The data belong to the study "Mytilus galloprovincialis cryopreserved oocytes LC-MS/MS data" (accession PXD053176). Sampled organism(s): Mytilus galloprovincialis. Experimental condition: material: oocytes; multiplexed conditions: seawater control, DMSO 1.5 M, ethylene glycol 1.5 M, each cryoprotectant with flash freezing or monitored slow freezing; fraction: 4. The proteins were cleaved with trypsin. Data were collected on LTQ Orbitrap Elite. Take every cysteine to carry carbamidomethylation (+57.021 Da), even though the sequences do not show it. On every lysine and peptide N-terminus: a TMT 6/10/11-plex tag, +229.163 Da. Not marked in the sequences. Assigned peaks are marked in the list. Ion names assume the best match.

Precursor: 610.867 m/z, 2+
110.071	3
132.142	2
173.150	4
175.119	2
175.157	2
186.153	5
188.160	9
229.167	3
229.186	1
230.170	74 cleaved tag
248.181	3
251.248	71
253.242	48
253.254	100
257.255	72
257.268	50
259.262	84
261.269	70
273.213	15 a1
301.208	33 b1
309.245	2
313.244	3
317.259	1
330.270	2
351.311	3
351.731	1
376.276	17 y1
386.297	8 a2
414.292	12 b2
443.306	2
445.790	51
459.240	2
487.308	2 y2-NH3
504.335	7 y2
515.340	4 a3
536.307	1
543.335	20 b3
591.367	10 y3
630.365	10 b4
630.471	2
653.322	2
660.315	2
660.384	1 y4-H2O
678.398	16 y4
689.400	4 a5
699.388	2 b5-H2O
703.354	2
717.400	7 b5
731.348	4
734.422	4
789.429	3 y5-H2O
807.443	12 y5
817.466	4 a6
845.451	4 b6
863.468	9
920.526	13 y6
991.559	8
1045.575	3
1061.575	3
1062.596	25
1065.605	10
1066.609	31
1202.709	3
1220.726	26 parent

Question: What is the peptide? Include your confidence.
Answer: AIESSQK
Conf.: 99%
Competing matches: n/a

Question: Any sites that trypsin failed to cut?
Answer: No site was missed.

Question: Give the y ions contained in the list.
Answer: y1, y2, y3, y4, y5 and y6.